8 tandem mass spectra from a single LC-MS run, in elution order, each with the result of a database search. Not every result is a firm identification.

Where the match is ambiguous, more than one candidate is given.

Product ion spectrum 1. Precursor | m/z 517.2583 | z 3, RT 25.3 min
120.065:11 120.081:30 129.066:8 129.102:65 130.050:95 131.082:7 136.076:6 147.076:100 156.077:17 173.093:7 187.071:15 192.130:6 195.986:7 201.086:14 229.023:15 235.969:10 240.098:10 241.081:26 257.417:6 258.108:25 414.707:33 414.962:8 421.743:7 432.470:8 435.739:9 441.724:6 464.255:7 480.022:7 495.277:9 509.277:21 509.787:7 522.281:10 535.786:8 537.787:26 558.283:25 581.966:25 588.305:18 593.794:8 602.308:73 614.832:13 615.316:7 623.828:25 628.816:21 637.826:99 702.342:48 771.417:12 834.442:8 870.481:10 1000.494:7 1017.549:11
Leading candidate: KRKQN(deam)DVFGEAEQ [75%]; KRKQ(deam)NDVFGEAEQ [20%]
What each peak is under the best match:
120.065 11 ?
120.081 30 imm. F
129.066 8 y1-H2O
129.102 65 ?
130.050 95 y1-NH3
131.082 7 ?
136.076 6 ?
147.076 100 y1
156.077 17 ?
173.093 7 internal EA-CO
187.071 15 internal GE
192.130 6 ?
195.986 7 ?
201.086 14 internal EA
229.023 15 ?
235.969 10 ?
240.098 10 ?
241.081 26 ?
257.417 6 ?
258.108 25 y2-H2O
414.707 33 ?
414.962 8 ?
421.743 7 ?
432.470 8 ?
435.739 9 b7 2+
441.724 6 ?
464.255 7 ?
480.022 7 ?
495.277 9 ?
509.277 21 b8 2+
509.787 7 ?
522.281 10 ?
535.786 8 ?
537.787 26 b9 2+
558.283 25 ?
581.966 25 ?
588.305 18 ?
593.794 8 b10-NH3 2+
602.308 73 b10 2+
614.832 13 ?
615.316 7 ?
623.828 25 ?
628.816 21 b11-H2O 2+
637.826 99 b11 2+
702.342 48 b12 2+
771.417 12 b6
834.442 8 ?
870.481 10 b7
1000.494 7 ?
1017.549 11 b8

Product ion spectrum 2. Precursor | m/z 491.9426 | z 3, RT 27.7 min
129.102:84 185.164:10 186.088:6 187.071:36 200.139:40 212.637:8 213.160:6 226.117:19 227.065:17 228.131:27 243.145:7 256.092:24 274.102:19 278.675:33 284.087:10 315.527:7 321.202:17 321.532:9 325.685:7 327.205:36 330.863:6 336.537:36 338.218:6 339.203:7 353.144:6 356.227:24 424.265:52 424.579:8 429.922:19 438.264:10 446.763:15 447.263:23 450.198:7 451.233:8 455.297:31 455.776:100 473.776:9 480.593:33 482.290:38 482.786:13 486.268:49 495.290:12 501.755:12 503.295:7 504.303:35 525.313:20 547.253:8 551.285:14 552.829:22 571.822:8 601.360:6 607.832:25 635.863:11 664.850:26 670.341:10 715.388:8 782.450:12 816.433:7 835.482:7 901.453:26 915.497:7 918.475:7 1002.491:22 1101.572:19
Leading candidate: KNIVTPRTPPPS(-h2o)QG [90%]
Elemental formula: C65H108N20O19 | Theoretical neutral mass: 1472.8100 Da | Precursor error: -2.7 ppm | Cleavages seen: 10 of 13
What each peak is:
129.102 84 ?
185.164 10 internal IV-CO
186.088 6 y2-H2O
187.071 36 y2-NH3
200.139 40 ?
212.637 8 ?
213.160 6 internal IV
226.117 19 b2-NH3
227.065 17 ?
228.131 27 ?
243.145 7 b2
256.092 24 y3-NH3
274.102 19 ?
278.675 33 b5 2+
284.087 10 ?
315.527 7 ?
321.202 17 ?
321.532 9 ?
325.685 7 ?
327.205 36 b6 2+
330.863 6 ?
336.537 36 ?
338.218 6 b3-H2O
339.203 7 b3-NH3
353.144 6 y4-NH3
356.227 24 b3
424.265 52 ?
424.579 8 ?
429.922 19 ?
438.264 10 ?
446.763 15 ?
447.263 23 b8-NH3 2+
450.198 7 y5-NH3
451.233 8 y9-NH3 2+
455.297 31 b4
455.776 100 b8 2+
473.776 9 ?
480.593 33 ?
482.290 38 ?
482.786 13 ?
486.268 49 prec-NH3 3+
495.290 12 ?
501.755 12 y10-NH3 2+
503.295 7 ?
504.303 35 b9 2+
525.313 20 ?
547.253 8 y6-NH3
551.285 14 y11-NH3 2+
552.829 22 b10 2+
571.822 8 ?
601.360 6 b11 2+
607.832 25 y12-NH3 2+
635.863 11 b12 2+
664.850 26 y13-NH3 2+
670.341 10 ?
715.388 8 ?
782.450 12 ?
816.433 7 ?
835.482 7 ?
901.453 26 y9-NH3
915.497 7 ?
918.475 7 y9
1002.491 22 y10-NH3
1101.572 19 y11-NH3

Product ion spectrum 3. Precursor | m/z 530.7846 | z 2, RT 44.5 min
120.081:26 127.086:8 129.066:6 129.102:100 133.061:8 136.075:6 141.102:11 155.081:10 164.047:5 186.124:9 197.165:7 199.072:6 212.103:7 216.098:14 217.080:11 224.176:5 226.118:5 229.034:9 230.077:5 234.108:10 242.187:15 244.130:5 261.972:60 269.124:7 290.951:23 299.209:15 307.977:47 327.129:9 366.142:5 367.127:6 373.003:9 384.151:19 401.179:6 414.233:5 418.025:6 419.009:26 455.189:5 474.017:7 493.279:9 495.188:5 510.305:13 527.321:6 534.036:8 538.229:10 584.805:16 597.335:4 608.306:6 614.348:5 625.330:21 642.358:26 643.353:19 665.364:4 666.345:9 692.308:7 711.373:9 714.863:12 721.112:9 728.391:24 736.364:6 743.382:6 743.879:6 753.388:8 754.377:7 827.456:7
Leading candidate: KLD(cam)LSNVQS [30%]
What each peak is:
120.081 26 ?
127.086 8 ?
129.066 6 ?
129.102 100 ?
133.061 8 ?
136.075 6 ?
141.102 11 ?
155.081 10 ?
164.047 5 ?
186.124 9 ?
197.165 7 ?
199.072 6 ?
212.103 7 ?
216.098 14 y2-H2O
217.080 11 y2-NH3
224.176 5 b2-H2O
226.118 5 ?
229.034 9 ?
230.077 5 ?
234.108 10 y2
242.187 15 b2
244.130 5 ?
261.972 60 ?
269.124 7 ?
290.951 23 ?
299.209 15 ?
307.977 47 ?
327.129 9 ?
366.142 5 ?
367.127 6 ?
373.003 9 ?
384.151 19 ?
401.179 6 ?
414.233 5 b3
418.025 6 ?
419.009 26 ?
455.189 5 ?
474.017 7 ?
493.279 9 ?
495.188 5 ?
510.305 13 ?
527.321 6 b4
534.036 8 ?
538.229 10 ?
584.805 16 ?
597.335 4 b5-NH3
608.306 6 ?
614.348 5 b5
625.330 21 ?
642.358 26 ?
643.353 19 ?
665.364 4 ?
666.345 9 ?
692.308 7 ?
711.373 9 b6-NH3
714.863 12 ?
721.112 9 ?
728.391 24 b6
736.364 6 ?
743.382 6 ?
743.879 6 ?
753.388 8 ?
754.377 7 ?
827.456 7 b7

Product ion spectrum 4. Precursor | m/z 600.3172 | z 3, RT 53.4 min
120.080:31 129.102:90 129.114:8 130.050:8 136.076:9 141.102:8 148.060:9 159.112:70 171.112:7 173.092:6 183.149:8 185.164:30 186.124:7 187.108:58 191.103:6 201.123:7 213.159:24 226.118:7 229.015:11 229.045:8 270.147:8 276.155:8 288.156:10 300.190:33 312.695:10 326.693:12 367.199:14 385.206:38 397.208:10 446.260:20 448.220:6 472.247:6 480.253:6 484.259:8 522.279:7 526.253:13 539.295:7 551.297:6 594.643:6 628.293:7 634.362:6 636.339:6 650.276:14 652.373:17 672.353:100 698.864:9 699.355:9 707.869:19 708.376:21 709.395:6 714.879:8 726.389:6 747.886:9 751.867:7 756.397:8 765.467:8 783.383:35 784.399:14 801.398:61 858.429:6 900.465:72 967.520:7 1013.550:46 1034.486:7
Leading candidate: KSVHSLISDFK(cam)DPPTA [20%]; KSVHSLISDFKD(cam)PPTA [20%]
What each peak is under the best match:
120.080 31 imm. F
129.102 90 ?
129.114 8 ?
130.050 8 ?
136.076 9 ?
141.102 8 ?
148.060 9 ?
159.112 70 ?
171.112 7 ?
173.092 6 y2-H2O
183.149 8 ?
185.164 30 ?
186.124 7 ?
187.108 58 ?
191.103 6 y2
201.123 7 ?
213.159 24 ?
226.118 7 ?
229.015 11 ?
229.045 8 ?
270.147 8 b5 2+
276.155 8 ?
288.156 10 y3
300.190 33 ?
312.695 10 ?
326.693 12 b6 2+
367.199 14 y4-H2O
385.206 38 y4
397.208 10 ?
446.260 20 ?
448.220 6 internal DFK(cam)
472.247 6 ?
480.253 6 ?
484.259 8 b9 2+
522.279 7 ?
526.253 13 ?
539.295 7 b5
551.297 6 ?
594.643 6 prec-NH3 3+
628.293 7 ?
634.362 6 b6-H2O
636.339 6 ?
650.276 14 ?
652.373 17 b6
672.353 100 ?
698.864 9 b12-H2O 2+
699.355 9 b12-NH3 2+
707.869 19 b12 2+
708.376 21 b12 2+ M+1
709.395 6 ?
714.879 8 ?
726.389 6 ?
747.886 9 b13-NH3 2+
751.867 7 ?
756.397 8 b13 2+
765.467 8 b7
783.383 35 ?
784.399 14 ?
801.398 61 ?
858.429 6 ?
900.465 72 ?
967.520 7 b9
1013.550 46 ?
1034.486 7 y9

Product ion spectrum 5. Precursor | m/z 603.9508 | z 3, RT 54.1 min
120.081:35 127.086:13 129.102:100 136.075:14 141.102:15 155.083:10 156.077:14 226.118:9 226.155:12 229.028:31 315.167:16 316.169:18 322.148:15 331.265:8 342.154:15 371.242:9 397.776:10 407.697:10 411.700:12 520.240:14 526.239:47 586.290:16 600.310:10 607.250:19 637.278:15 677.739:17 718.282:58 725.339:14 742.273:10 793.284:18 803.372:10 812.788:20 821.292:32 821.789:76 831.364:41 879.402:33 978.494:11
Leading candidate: KGDEC(cam)QLVGPAQPSHW selected as M+1 [90%]
Elemental formula: C78H117N23O25S | Theoretical neutral mass: 1807.8312 Da | Cleavages seen: 7 of 15
What each peak is:
120.081 35 ?
127.086 13 ?
129.102 100 ?
136.075 14 ?
141.102 15 ?
155.083 10 ?
156.077 14 ?
226.118 9 internal GPA
226.155 12 ?
229.028 31 ?
315.167 16 ?
316.169 18 ?
322.148 15 internal PSH
331.265 8 ?
342.154 15 y2
371.242 9 ?
397.776 10 ?
407.697 10 ?
411.700 12 y7 2+
520.240 14 ?
526.239 47 y4
586.290 16 ?
600.310 10 ?
607.250 19 ?
637.278 15 y5-NH3
677.739 17 ?
718.282 58 b6
725.339 14 y6
742.273 10 ?
793.284 18 ?
803.372 10 y14-H2O 2+
812.788 20 ?
821.292 32 ?
821.789 76 ?
831.364 41 b7
879.402 33 y8
978.494 11 y9

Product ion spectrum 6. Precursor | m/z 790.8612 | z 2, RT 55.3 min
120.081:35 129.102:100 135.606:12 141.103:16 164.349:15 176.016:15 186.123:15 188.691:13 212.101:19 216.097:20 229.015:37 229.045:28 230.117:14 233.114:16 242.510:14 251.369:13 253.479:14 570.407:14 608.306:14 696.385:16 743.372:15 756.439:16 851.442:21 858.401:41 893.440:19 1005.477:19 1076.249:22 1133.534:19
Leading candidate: KNGNELSDFQTNVD [90%]
Elemental formula: C65H101N19O27 | Theoretical neutral mass: 1579.7114 Da | Precursor error: -2.3 ppm | Cleavages seen: 5 of 13 | Termini: one end was not made by the enzyme
What each peak is:
120.081 35 imm. F
129.102 100 ?
135.606 12 ?
141.103 16 ?
164.349 15 ?
176.016 15 ?
186.123 15 ?
188.691 13 ?
212.101 19 ?
216.097 20 ?
229.015 37 ?
229.045 28 ?
230.117 14 ?
233.114 16 y2
242.510 14 ?
251.369 13 ?
253.479 14 ?
570.407 14 ?
608.306 14 ?
696.385 16 ?
743.372 15 b7
756.439 16 ?
851.442 21 ?
858.401 41 b8
893.440 19 ?
1005.477 19 b9
1076.249 22 ?
1133.534 19 b10

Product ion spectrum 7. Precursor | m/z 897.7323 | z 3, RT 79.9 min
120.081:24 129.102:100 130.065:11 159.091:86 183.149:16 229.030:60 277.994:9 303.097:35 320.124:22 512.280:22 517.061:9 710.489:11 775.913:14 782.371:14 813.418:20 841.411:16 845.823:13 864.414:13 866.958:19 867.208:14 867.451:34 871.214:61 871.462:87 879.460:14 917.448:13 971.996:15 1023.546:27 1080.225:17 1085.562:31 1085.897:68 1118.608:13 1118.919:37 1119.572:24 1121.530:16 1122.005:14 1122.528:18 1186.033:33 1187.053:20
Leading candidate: KLGNREDPLPQDSFEGVDEDEWD selected as M+1 [60%]
What each peak is:
120.081 24 imm. F
129.102 100 ?
130.065 11 ?
159.091 86 imm. W
183.149 16 ?
229.030 60 ?
277.994 9 ?
303.097 35 ?
320.124 22 y2
512.280 22 b9 2+
517.061 9 ?
710.489 11 ?
775.913 14 ?
782.371 14 ?
813.418 20 b7
841.411 16 ?
845.823 13 ?
864.414 13 ?
866.958 19 ?
867.208 14 ?
867.451 34 ?
871.214 61 ?
871.462 87 ?
879.460 14 ?
917.448 13 ?
971.996 15 ?
1023.546 27 b9
1080.225 17 ?
1085.562 31 ?
1085.897 68 ?
1118.608 13 ?
1118.919 37 ?
1119.572 24 ?
1121.530 16 ?
1122.005 14 ?
1122.528 18 ?
1186.033 33 b21 2+
1187.053 20 ?

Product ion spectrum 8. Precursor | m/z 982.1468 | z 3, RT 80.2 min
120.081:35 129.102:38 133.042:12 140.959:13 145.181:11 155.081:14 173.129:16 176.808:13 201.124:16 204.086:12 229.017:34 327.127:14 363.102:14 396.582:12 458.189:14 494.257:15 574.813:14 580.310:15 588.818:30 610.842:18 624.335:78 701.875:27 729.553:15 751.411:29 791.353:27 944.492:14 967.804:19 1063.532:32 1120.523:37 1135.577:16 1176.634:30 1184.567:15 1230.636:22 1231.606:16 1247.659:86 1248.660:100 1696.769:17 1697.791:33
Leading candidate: KKLSENTDFLAPGVSSFTDSNQQESIT selected as M+1 [55%]; KKLSENTDFLAPGVSSFTDSN(deam)QQESIT [5%]
What each peak is under the best match:
120.081 35 imm. F
129.102 38 b2 2+
133.042 12 ?
140.959 13 ?
145.181 11 ?
155.081 14 ?
173.129 16 ?
176.808 13 ?
201.124 16 ?
204.086 12 ?
229.017 34 ?
327.127 14 ?
363.102 14 ?
396.582 12 ?
458.189 14 ?
494.257 15 ?
574.813 14 ?
580.310 15 b10-NH3 2+
588.818 30 b10 2+
610.842 18 ?
624.335 78 b11 2+
701.875 27 ?
729.553 15 ?
751.411 29 ?
791.353 27 ?
944.492 14 ?
967.804 19 ?
1063.532 32 b9
1120.523 37 ?
1135.577 16 ?
1176.634 30 b10
1184.567 15 ?
1230.636 22 b11-NH3
1231.606 16 ?
1247.659 86 b11
1248.660 100 b11 M+1
1696.769 17 y16
1697.791 33 ?

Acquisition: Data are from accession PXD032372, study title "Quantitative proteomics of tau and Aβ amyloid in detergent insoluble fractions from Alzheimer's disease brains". The sample was taken from Homo sapiens. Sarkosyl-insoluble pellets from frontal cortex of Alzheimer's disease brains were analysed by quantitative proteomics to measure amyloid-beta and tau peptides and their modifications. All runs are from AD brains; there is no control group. Experimental condition: material: frontal cortex; clinical group: Alzheimer's disease. Digestion was done with Lys-N. Which instrument and fragmentation? Orbitrap Eclipse and HCD.